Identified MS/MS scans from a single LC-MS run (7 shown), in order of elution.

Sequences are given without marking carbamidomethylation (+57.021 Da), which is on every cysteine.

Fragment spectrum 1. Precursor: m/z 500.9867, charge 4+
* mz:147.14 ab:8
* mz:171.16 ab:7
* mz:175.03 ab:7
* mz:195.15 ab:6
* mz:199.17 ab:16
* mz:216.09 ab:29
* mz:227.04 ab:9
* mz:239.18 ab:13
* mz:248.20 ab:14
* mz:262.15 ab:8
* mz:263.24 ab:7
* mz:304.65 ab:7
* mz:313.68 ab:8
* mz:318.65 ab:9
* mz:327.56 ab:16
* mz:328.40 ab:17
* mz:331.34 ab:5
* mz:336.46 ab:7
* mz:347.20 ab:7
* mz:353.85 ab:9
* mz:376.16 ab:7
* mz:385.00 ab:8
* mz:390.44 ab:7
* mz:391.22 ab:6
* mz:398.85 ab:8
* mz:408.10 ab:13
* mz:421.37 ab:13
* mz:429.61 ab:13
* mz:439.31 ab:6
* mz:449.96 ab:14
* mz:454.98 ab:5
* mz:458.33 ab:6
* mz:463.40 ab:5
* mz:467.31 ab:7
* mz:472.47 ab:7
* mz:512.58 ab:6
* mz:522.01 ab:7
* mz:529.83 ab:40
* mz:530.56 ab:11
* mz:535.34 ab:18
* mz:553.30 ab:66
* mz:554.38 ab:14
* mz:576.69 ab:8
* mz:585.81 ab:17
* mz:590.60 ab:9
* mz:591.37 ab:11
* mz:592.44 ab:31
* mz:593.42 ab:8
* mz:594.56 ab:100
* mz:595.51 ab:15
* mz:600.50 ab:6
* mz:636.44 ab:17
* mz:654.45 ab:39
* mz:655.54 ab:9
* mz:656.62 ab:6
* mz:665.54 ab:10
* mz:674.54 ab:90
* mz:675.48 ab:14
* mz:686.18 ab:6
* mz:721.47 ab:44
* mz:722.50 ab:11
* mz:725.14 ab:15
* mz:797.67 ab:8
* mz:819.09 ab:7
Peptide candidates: {"SKSSYTCEVTHEGSTVTK": "99%"}
Interpreted peaks:
mz,ion
147.14,y1+
248.20,y2+
347.20,y3+
535.34,y5+
592.44,y6+
721.47,y7+
529.83,y10++
353.85,y10+++
594.56,y11++
674.54,y12++
216.09,b2+
553.30,b5+
654.45,b6+
522.01,b9++
199.17,b2-NH3+
725.14,y13++ or b13-H2O++
554.38,b5+ isotope
593.42,y6+ isotope
655.54,b6+ isotope
722.50,y7+ isotope

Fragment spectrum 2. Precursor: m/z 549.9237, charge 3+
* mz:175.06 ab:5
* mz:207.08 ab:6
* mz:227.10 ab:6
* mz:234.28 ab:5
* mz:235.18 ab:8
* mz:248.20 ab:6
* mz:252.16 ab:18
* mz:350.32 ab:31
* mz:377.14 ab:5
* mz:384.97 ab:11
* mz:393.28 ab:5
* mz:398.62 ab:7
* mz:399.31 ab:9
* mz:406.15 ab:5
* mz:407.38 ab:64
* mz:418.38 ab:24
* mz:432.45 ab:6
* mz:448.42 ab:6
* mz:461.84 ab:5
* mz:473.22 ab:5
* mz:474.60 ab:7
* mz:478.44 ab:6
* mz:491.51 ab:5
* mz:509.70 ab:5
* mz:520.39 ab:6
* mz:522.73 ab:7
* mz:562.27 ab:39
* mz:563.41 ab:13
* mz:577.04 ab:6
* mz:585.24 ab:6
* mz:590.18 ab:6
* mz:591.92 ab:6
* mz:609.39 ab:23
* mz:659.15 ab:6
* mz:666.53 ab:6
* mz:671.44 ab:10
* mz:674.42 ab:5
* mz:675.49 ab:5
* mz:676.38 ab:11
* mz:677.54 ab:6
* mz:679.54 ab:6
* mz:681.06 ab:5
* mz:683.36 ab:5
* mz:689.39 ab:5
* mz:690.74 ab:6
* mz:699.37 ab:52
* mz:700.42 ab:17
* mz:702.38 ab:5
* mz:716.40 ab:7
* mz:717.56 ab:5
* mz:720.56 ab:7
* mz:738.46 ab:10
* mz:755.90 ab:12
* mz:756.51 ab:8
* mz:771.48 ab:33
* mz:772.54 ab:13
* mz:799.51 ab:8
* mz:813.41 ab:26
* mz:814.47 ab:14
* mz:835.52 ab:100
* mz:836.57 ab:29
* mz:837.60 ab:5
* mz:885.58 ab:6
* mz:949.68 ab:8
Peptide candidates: {"HNFYHNPELM[+15.9949]TTK": "99%"}
Interpreted peaks:
mz,ion
248.20,y2+
609.39,y5+
738.46,y6+
835.52,y7+
418.38,y7++
755.90,y12++
252.16,b2+
399.31,b3+
562.27,b4+
699.37,b5+
350.32,b5++
813.41,b6+
407.38,b6++
520.39,b8++
384.97,b9+++
235.18,b2-NH3+
671.44,a5+
563.41,b4+ isotope
700.42,b5+ isotope
814.47,b6+ isotope
836.57,y7+ isotope

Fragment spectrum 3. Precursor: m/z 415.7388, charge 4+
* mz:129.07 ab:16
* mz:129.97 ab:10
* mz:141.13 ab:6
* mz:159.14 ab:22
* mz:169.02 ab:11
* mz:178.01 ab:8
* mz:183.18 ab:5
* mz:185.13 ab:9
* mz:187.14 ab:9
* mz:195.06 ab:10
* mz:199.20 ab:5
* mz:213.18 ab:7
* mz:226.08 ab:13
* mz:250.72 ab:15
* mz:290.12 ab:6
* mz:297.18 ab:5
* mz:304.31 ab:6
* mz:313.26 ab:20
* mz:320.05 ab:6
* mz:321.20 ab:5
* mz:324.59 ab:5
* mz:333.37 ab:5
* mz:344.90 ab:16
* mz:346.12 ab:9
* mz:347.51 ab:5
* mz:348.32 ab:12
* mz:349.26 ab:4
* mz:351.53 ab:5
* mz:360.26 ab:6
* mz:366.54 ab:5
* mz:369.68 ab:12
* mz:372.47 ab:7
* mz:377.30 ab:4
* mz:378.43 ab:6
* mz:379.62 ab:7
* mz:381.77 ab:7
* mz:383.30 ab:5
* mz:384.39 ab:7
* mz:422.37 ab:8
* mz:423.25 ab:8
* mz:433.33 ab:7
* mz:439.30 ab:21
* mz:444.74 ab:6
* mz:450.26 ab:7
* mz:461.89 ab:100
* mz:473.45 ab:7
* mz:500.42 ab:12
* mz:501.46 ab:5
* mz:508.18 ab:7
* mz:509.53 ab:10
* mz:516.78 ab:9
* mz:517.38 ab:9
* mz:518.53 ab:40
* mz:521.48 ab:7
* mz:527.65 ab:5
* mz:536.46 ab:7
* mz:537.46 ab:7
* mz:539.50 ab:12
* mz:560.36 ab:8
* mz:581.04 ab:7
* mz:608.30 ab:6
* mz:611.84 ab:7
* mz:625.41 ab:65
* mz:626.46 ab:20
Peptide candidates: {"NKPVWIGLHDPQKK": "99%"}
Interpreted peaks:
mz,ion
500.42,y4+
250.72,y4++
461.89,y8++
518.53,y9++
439.30,b4+
625.41,b5+
313.26,b5++
369.68,b6++
226.08,b2-NH3+
422.37,b4-NH3+
159.14,immonium W
501.46,y4+ isotope
626.46,b5+ isotope

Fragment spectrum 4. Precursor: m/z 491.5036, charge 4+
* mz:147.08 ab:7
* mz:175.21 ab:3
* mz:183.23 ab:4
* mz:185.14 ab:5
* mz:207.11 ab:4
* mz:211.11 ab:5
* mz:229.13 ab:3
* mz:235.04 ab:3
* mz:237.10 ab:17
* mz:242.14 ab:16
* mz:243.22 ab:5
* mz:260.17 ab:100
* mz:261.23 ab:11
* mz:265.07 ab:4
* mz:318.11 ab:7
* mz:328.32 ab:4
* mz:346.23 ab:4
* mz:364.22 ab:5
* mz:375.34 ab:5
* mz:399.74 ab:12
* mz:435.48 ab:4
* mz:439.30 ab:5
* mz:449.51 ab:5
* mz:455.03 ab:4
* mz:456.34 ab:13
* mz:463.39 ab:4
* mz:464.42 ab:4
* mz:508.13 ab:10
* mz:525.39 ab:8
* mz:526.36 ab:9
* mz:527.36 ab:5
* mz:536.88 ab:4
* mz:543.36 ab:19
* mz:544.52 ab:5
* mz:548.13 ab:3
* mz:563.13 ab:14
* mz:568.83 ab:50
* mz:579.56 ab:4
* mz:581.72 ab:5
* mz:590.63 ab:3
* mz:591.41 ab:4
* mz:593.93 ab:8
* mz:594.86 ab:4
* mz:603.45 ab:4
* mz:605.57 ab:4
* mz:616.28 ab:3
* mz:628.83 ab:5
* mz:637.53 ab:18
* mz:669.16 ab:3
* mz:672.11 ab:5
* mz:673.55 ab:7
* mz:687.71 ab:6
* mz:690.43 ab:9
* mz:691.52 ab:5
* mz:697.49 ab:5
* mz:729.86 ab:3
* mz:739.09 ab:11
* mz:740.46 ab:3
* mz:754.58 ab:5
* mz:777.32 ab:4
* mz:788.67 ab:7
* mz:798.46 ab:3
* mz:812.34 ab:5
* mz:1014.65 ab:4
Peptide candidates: {"KVLDSFSNGM[+15.9949]KHLDDLK": "99%"}
Interpreted peaks:
mz,ion
147.08,y1+
260.17,y2+
375.34,y3+
740.46,y6+
508.13,y8++
536.88,y9++
593.93,y10++
637.53,y11++
754.58,y13++
456.34,b4+
543.36,b5+
690.43,b6+
568.83,b15+++
242.14,y2-H2O+
439.30,b4-NH3+
525.39,b5-H2O+
526.36,b5-NH3+
544.52,b5+ isotope
691.52,b6+ isotope

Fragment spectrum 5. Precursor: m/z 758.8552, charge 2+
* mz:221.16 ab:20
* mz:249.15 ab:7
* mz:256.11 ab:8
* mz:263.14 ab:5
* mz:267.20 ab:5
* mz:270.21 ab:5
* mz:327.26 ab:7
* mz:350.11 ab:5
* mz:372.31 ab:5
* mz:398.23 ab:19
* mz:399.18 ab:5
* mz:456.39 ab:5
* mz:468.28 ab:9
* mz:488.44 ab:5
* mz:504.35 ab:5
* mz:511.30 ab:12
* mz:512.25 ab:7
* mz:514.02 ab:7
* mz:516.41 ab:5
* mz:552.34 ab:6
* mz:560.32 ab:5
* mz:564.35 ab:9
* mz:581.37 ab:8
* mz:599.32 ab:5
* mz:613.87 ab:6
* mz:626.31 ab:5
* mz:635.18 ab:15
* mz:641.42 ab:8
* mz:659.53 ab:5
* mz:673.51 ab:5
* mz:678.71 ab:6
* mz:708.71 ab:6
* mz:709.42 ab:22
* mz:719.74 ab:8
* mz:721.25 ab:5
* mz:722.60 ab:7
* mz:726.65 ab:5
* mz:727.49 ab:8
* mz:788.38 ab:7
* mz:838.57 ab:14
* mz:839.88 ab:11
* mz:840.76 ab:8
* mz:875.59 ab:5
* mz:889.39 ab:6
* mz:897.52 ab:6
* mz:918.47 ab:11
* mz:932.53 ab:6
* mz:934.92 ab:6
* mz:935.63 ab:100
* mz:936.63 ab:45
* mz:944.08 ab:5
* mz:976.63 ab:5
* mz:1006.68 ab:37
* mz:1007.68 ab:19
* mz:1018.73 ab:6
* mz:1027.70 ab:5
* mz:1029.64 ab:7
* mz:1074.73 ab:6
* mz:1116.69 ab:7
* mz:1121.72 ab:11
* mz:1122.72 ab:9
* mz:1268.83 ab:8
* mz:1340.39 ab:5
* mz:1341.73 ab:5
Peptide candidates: {"TFFDAPEKNYER": "99%"}
Interpreted peaks:
mz,ion
581.37,y4+
709.42,y5+
838.57,y6+
935.63,y7+
468.28,y7++
1006.68,y8+
1121.72,y9+
1268.83,y10+
635.18,y10++
249.15,b2+
511.30,b4+
221.16,a2+
564.35,b5-H2O+ or y4-NH3+
918.47,b8-H2O+ or y7-NH3+
1007.68,y8+ isotope
1122.72,y9+ isotope

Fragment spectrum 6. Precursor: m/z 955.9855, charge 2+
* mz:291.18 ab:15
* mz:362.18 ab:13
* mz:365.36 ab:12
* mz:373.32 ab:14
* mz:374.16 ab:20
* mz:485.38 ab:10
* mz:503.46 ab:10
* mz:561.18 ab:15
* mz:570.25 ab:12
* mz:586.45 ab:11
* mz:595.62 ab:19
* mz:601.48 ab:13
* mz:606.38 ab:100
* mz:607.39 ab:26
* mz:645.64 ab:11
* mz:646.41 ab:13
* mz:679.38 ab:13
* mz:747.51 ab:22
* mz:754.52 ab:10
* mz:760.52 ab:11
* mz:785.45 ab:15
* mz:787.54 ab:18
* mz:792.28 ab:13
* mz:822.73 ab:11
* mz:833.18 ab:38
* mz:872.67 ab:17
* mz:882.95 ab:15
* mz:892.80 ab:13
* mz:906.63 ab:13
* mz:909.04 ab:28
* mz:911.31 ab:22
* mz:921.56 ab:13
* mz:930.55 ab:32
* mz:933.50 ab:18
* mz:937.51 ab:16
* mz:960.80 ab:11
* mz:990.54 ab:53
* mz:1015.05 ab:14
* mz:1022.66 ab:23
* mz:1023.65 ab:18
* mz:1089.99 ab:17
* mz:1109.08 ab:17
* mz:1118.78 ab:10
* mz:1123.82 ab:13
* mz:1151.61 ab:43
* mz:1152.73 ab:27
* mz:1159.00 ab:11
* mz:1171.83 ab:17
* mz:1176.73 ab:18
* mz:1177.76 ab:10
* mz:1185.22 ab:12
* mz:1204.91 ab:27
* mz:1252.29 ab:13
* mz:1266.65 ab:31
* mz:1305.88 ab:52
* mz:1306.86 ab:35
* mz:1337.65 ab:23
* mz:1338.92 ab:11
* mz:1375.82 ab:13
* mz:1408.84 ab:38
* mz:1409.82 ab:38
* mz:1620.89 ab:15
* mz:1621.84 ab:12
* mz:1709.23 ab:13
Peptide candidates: {"VFKKAADETWEPFASGK": "99%"}
Interpreted peaks:
mz,ion
291.18,y3+
362.18,y4+
606.38,y6+
921.56,y8+
1022.66,y9+
1151.61,y10+
1266.65,y11+
1337.65,y12+
1408.84,y13+
833.18,y15++
906.63,y16++
503.46,b4+
760.52,b7+
990.54,b9+
1176.73,b10+
1305.88,b11+
1620.89,b14+
485.38,b4-H2O+
607.39,y6+ isotope
1023.65,y9+ isotope
1152.73,y10+ isotope
1177.76,b10+ isotope
1306.86,b11+ isotope
1409.82,y13+ isotope
1621.84,b14+ isotope

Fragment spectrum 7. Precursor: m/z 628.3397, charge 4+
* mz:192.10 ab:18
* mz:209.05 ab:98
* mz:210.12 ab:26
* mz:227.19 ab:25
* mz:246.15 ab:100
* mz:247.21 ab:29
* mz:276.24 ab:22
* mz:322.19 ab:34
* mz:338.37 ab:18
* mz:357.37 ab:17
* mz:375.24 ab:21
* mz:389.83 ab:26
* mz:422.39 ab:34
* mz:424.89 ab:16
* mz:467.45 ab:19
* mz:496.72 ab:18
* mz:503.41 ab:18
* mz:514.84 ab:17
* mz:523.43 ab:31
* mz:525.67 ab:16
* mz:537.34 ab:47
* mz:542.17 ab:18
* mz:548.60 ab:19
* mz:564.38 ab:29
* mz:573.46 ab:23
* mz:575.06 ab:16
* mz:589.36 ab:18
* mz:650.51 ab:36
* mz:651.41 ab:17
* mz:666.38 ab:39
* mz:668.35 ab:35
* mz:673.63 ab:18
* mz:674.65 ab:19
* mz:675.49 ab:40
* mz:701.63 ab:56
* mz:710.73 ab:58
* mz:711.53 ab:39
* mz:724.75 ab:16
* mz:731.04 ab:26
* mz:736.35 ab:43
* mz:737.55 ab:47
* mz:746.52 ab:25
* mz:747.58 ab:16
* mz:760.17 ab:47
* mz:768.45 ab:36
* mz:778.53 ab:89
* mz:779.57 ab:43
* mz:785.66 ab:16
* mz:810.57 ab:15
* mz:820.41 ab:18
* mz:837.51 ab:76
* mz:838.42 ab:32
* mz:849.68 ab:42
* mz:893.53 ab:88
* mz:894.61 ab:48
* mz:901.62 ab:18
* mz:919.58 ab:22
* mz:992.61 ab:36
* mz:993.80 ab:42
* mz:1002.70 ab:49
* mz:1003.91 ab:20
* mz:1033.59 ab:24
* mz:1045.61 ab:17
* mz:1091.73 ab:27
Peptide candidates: {"AHLGKPAPEFQATAVVDGAFKEVK": "99%"}
Interpreted peaks:
mz,ion
246.15,y2+
375.24,y3+
503.41,y4+
650.51,y5+
778.53,y7+
389.83,y7++
893.53,y8+
992.61,y9+
1091.73,y10+
668.35,y13++
537.34,y15+++
1002.70,y19++
768.45,y22+++
209.05,b2+
322.19,b3+
675.49,b7+
338.37,b7++
901.62,b9+
710.73,b14++
760.17,b15++
357.37,y3-H2O+
651.41,y5+ isotope
779.57,y7+ isotope
894.61,y8+ isotope

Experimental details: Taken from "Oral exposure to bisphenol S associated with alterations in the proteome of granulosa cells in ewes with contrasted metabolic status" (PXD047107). Species of origin: Ovis aries. The study examines how chronic oral bisphenol S exposure (0 or 50 µg/kg/day) affects the granulosa cell proteome of ewes on restricted or well-fed diets, in a 2x2 design with 4 pooled biological replicates per group. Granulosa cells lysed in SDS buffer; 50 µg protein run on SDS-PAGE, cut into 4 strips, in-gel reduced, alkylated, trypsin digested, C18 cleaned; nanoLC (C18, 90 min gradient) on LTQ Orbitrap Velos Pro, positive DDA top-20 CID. Sample details: strain: Ile-de-France; material: granulosa cells from preovulatory follicles; fraction: gel band 4. Proteins were proteolysed with trypsin. Instrument = LTQ Orbitrap Velos. The fragment scans are low resolution (about ±0.5 m/z).